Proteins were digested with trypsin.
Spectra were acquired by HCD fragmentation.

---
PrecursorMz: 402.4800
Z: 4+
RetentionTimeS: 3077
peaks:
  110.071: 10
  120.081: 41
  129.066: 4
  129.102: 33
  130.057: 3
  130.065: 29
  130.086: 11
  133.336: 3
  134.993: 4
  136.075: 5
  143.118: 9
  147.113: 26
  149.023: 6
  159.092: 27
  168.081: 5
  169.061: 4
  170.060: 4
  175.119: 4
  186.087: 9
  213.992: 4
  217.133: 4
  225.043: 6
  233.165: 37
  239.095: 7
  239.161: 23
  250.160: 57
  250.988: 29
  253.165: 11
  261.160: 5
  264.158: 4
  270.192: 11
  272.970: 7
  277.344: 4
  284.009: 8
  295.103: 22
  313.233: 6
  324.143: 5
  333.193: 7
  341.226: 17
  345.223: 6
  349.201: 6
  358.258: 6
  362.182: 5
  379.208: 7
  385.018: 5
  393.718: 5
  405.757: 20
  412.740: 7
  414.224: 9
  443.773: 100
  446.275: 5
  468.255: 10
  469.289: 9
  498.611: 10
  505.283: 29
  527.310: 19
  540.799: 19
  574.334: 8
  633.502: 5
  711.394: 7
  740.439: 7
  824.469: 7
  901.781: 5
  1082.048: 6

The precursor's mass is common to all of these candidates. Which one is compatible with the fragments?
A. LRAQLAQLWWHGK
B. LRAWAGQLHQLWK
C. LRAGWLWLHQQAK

Best fit: B
Matched b and y fragment ions: 5 for A, 14 for B and 4 for C.

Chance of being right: 0.99
Peak identities: 110.071 is H immonium; 129.102 is y(1)-H2O; 130.086 is y(1)-NH3; 147.113 is y(1); 159.092 is W immonium; 253.165 is b(2)-NH3; 264.158 is b(4) 2+; 270.192 is b(2); 313.233 is a(3); 333.193 is y(2); 341.226 is b(3); 379.208 is internal-QLH; 412.740 is y(6) 2+; 414.224 is internal-RAW; 446.275 is y(3); 468.255 is y(7)-NH3 2+; 498.611 is y(12) 3+; 505.283 is y(8) 2+; 527.310 is b(4); 540.799 is y(9) 2+; 574.334 is y(4); 711.394 is y(5); 824.469 is y(6)